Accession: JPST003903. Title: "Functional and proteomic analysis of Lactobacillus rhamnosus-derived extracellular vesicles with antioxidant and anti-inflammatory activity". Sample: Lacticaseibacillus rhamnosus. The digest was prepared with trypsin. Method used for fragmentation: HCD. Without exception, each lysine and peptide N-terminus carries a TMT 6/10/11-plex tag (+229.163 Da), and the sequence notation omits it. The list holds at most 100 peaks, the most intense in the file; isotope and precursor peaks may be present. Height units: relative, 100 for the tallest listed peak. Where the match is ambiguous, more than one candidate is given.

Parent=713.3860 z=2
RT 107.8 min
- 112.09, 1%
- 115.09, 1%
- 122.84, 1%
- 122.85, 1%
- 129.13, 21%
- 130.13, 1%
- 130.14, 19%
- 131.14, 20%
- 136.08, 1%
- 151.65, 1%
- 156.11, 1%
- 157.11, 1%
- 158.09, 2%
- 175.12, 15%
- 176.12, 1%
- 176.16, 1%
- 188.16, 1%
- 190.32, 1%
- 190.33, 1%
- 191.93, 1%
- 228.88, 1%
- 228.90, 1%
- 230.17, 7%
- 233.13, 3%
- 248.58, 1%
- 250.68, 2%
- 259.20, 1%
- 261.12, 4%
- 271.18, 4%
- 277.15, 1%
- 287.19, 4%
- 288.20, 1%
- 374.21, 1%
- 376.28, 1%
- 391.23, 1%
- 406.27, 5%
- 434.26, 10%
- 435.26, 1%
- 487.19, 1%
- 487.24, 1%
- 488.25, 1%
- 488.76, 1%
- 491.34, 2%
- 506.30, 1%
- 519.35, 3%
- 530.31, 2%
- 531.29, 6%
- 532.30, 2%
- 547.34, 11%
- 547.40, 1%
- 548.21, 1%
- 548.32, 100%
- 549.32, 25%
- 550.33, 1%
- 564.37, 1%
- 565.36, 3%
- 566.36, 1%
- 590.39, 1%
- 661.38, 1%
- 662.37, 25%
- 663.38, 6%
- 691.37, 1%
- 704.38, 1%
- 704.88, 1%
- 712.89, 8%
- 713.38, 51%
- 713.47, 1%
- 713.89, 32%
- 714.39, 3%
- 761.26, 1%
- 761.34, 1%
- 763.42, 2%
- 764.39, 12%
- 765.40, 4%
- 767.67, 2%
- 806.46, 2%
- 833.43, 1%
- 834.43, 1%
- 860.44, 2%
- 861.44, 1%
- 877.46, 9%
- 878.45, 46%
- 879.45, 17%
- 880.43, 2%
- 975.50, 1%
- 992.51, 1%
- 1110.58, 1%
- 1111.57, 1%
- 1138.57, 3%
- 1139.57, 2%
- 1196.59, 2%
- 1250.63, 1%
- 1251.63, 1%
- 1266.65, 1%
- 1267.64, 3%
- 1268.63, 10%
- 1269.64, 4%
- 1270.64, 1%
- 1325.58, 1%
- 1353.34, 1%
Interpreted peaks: y1 +R 175.12, y2 +L 288.20, y4 +PY 548.32, y6 +TD 764.39, y8 +IN(+0.98) 992.51, b1 +G 287.19, b2 +F 434.26, b3 +I 547.34, b4 +N(+0.98) 662.37, b5 +T 763.42, b6 +D 878.45, b7 +P 975.50, b8 +Y 1138.57, y1-H2O 157.11, y1-NH3 158.09, y2-NH3 271.18, y4-H2O 530.31, y4-NH3 531.29, b6-H2O 860.44, a1 259.20, a2 406.27, a3 519.35, parent-H2O++ 704.38, parent++ 713.38, PY-CO internal 233.13, PY internal 261.12, YL internal 277.15, PYL internal 374.21, Imm-R-NH3 112.09, Imm-Y 136.08, whole tag 230.17, reporter 129.13, reporter 130.13, reporter 130.14, reporter 131.14, y1 isotope 176.12, b2 isotope 435.26, y4-NH3 isotope 532.30, y4 isotope 549.32, y4 2nd isotope 550.33, b4 isotope 663.38, parent-H2O++ isotope 704.88, parent++ isotope 713.89, parent++ 2nd isotope 714.39, y6 isotope 765.40, b6-H2O isotope 861.44, b6 isotope 879.45, b8 isotope 1139.57
Possible sequences: {"GFIN(+0.98)TDPYLR": "very strong"}
Formula: C63[13C]4H101N14[15N]O19 | Calculated monoisotopic mass: 1424.7503 Da | Mass error: +5.0 ppm | Intensity explained: 86% | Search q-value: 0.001 | Precursor neutral mass: 1424.757 Da | Order not fixed by the main ion series: none